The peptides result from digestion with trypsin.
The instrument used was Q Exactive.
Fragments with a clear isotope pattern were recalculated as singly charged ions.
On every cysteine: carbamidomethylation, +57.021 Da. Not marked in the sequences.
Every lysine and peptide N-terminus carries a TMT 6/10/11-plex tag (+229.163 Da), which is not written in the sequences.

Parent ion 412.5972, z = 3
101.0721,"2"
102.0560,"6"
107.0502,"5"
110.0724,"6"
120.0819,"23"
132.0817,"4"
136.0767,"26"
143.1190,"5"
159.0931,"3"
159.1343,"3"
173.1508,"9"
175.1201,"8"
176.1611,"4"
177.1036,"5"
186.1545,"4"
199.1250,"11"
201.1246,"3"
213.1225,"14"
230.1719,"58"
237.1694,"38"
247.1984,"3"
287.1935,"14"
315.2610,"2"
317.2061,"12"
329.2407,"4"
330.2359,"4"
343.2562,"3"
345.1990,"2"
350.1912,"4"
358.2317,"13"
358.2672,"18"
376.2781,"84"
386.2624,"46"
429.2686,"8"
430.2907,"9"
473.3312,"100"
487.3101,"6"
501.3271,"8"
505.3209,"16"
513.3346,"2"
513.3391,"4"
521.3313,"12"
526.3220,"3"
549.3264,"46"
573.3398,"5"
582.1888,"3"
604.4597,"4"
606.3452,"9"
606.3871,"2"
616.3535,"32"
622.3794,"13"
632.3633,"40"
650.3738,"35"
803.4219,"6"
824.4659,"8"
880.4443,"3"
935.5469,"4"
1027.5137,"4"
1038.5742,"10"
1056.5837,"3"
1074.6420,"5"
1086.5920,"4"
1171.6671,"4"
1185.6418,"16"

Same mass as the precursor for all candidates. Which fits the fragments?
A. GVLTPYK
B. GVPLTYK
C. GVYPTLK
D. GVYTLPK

Option: D; peptide: GVYTLPK. Totals of matched b and y ions: 3 for A, 3 for B, 4 for C and 7 for D.

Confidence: very high
Matched peaks:
376.2781: y(1)
473.3312: y(2)
237.1694: y(2)++
317.2061: y(6)+++
287.1935: b(1)
386.2624: b(2)
549.3264: b(3)
650.3738: b(4)
632.3633: b(4)-H2O
358.2672: a(2)
521.3313: a(3)
622.3794: a(4)
136.0767: imm(Y)
230.1719: cleaved tag